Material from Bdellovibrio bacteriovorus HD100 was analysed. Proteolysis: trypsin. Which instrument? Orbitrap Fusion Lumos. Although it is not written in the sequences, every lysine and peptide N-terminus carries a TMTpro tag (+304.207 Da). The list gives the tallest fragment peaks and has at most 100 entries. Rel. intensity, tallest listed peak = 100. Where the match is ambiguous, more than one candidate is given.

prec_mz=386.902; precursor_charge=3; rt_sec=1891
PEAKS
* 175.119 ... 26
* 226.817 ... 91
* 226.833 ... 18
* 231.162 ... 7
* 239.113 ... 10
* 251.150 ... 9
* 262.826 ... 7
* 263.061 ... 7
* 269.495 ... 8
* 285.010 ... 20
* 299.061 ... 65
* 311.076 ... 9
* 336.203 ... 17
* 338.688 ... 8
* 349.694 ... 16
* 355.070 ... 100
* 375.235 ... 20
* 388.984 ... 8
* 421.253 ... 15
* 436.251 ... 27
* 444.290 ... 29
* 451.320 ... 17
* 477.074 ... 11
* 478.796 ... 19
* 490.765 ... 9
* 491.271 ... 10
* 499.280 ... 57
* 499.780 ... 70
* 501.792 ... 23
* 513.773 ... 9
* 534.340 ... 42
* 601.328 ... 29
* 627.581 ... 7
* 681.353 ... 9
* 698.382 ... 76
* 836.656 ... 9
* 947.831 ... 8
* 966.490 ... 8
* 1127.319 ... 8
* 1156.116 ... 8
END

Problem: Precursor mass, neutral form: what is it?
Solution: Taking the proton mass 1.00728 off the m/z and then multiplying by 3 gives 1157.684 Da.

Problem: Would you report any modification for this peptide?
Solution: Negative.

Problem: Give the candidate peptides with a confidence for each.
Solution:
- RPPESIR - confident, 98%

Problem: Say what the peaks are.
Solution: y_1 175.12, b_1^2+ 231.16, y_6^2+ 349.69, y_3 375.24, b_5^2+ 436.25, y_5 601.33, y_6-NH3 681.35, y_6 698.38

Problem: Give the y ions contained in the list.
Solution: y1, y3, y5 and y6.